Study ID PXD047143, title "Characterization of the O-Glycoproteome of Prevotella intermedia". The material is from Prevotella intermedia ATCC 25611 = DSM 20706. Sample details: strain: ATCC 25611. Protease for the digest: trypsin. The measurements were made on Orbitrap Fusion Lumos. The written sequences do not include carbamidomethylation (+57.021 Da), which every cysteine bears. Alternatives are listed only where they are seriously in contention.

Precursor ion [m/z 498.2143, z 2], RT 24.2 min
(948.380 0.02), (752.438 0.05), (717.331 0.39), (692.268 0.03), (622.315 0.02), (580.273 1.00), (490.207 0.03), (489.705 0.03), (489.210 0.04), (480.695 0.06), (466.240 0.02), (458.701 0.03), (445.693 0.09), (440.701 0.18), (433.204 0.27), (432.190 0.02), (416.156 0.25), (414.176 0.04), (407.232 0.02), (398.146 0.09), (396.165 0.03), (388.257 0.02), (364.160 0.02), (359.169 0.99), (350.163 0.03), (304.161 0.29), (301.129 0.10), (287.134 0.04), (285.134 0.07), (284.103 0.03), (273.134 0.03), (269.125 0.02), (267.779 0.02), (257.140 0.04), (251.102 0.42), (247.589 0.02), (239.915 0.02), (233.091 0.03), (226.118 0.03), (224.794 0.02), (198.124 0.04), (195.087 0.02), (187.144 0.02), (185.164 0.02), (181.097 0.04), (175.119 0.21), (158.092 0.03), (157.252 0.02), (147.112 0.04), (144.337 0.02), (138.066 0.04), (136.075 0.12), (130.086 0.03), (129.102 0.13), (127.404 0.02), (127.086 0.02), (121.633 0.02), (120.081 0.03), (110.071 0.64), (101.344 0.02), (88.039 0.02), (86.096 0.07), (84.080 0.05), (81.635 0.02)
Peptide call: DYHFEER
Assignment confidence: confident
PTMs: none
Elemental formula: C44H58N12O15
Cleavages seen: 6 of 6
Neutral mass: 994.414 Da
Stretches of unproven order: none
Fragment annotation: 88.039 = a1, 110.071 = imm(H), 120.081 = imm(F), 136.075 = imm(Y), 158.092 = y1-17, 175.119 = y1, 251.102 = a2, 257.140 = int. HF-28, 273.134 = int. YH-28, 285.134 = int. HF, 287.134 = y2-17, 301.129 = int. YH, 304.161 = y2, 350.163 = y5-18(2+), 359.169 = y5(2+), 396.165 = int. HFE-18, 398.146 = b3-18, 414.176 = int. HFE, 416.156 = b3, 432.190 = y6-17(2+), 433.204 = y3, 440.701 = y6(2+), 489.210 = precursor-18(2+), 489.705 = precursor-17(2+), 490.207 = precursor-17(2+) M+1, 580.273 = y4, 692.268 = b5, 717.331 = y5